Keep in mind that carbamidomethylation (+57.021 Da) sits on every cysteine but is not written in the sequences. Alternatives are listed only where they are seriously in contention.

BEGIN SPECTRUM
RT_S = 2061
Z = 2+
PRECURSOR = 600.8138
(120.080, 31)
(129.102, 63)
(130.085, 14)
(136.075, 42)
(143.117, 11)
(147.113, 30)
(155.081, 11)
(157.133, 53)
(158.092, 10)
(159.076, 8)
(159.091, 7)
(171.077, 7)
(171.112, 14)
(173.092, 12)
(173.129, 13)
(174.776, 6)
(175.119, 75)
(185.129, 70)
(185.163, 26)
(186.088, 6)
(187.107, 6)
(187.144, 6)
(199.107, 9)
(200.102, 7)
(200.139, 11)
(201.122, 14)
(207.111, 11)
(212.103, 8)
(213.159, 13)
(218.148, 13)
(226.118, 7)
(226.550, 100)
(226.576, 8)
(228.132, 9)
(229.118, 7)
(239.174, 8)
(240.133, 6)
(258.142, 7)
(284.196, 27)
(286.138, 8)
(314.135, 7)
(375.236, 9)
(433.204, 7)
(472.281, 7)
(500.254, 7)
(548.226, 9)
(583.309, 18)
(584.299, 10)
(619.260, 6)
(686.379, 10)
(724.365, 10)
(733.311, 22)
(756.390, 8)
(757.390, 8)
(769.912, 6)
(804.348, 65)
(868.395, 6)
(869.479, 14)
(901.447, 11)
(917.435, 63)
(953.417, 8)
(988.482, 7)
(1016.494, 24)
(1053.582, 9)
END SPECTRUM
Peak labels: 175.119 = y1 +R; 433.204 = y3 +EE; 548.226 = y4 +D; 619.260 = y5 +A; 733.311 = y6 +N; 804.348 = y7 +A; 917.435 = y8 +I; 1016.494 = y9 +V; 185.129 = b2 +AL; 284.196 = b3 +V; 158.092 = y1-17; 157.133 = a2
ID: ALVIANADEER
Probability: 99%
Alternative assignments: -
Modified residues: none
Monoisotopic mass: 1199.6146 Da
Matched intensity: 38%
Backbone bonds with an ion: 8 of 10
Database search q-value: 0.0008
Precursor neutral mass: 1199.613 Da
Residues whose order the peaks leave open: A1-L2

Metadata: Experimental condition: material: tomb wall material. For digestion, trypsin was used. The spectra were recorded on Orbitrap Exploris 480.